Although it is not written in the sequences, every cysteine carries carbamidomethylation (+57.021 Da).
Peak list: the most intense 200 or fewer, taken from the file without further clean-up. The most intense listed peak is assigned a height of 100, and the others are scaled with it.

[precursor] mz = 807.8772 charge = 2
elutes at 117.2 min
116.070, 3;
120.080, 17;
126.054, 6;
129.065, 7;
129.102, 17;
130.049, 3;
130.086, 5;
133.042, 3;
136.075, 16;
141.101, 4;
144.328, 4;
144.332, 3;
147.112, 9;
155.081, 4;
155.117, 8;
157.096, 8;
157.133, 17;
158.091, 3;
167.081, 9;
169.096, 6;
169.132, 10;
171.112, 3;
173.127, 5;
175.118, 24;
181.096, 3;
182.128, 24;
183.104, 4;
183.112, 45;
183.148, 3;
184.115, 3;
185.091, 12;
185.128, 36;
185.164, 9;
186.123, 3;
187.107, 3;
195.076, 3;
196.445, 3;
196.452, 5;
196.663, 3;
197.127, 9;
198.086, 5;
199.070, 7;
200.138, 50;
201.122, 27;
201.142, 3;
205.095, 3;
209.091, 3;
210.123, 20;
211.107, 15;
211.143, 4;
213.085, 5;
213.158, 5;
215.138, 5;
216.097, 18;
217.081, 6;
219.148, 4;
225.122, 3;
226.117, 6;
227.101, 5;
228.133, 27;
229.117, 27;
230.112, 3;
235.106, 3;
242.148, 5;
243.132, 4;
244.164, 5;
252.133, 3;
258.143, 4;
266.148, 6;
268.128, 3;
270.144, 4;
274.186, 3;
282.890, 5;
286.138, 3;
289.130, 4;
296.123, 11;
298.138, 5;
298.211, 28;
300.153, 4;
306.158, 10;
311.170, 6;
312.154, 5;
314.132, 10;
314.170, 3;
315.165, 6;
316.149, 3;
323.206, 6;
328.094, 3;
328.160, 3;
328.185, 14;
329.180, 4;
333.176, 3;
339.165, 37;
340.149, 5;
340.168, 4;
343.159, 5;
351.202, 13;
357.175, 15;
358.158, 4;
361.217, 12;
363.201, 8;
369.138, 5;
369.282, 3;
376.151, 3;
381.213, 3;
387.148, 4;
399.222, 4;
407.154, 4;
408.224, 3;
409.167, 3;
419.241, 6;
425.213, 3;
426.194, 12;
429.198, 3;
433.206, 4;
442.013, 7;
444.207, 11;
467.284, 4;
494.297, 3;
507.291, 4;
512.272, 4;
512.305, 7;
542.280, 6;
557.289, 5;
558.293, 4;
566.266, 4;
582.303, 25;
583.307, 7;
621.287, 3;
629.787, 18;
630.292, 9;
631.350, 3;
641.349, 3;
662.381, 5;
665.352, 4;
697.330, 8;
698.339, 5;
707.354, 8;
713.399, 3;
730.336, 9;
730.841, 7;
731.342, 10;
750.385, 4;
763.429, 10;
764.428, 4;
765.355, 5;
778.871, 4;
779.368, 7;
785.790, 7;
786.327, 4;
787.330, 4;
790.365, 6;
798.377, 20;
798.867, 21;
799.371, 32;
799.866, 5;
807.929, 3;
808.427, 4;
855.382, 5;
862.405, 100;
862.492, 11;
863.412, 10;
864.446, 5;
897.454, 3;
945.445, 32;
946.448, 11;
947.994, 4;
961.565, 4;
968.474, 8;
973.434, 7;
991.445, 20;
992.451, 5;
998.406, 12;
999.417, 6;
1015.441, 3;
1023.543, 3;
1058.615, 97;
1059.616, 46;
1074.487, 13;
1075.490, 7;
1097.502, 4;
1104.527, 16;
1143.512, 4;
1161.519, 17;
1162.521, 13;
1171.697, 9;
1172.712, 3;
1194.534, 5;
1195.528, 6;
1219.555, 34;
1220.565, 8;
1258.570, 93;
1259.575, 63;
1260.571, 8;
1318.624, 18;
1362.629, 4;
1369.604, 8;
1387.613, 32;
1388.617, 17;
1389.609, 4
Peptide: QVEPSEFTDYIMR 99%
PTMs: none | Error: +0.2 ppm | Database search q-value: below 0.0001 | Residues whose order the peaks leave open: Q1-V2
Assignments:
imm. F	120.080
imm. Y	136.075
y1-NH3	158.091
y1	175.118
a2	200.138
a2 13C	201.142
b2-H2O	210.123
b2-NH3	211.107
b2	228.133
y2-NH3	289.130
int EPS-H2O	296.123
y2	306.158
int EPS	314.132
a3	329.180
b3-H2O	339.165
b3-NH3	340.149
b3-H2O 13C	340.168
b3	357.175
y3	419.241
y4	582.303
y4 13C	583.307
y10++	629.787
y10++ 13C	630.292
y5	697.330
y5 13C	698.339
y6	798.377
prec-H2O++	798.867
prec-H2O++ 13C	799.371
prec-H2O++ 13C2	799.866
y7	945.445
y7 13C	946.448
y8	1074.487
y8 13C	1075.490
y9-H2O	1143.512
y9	1161.519
y9 13C	1162.521
y10	1258.570
y10 13C	1259.575
y10 13C2	1260.571
y11-H2O	1369.604
y11	1387.613
y11 13C	1388.617
y11 13C2	1389.609
Probable co-eluting peptide: DLSQLPVVTSSTIVR [z=2] - b2 229.117, y2 274.186, b3 316.149, b4 444.207, b5 557.289, y6 662.381, y7 763.429, y8 862.492, y9 961.565, y10 1058.615, y11 1171.697

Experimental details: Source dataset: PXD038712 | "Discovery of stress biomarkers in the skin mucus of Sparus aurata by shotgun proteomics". Species sampled: Sparus aurata. Experimental condition: material: skin mucus; treatment: hypoxia. Protein digestion was performed with trypsin. What were the spectra measured on? Q Exactive.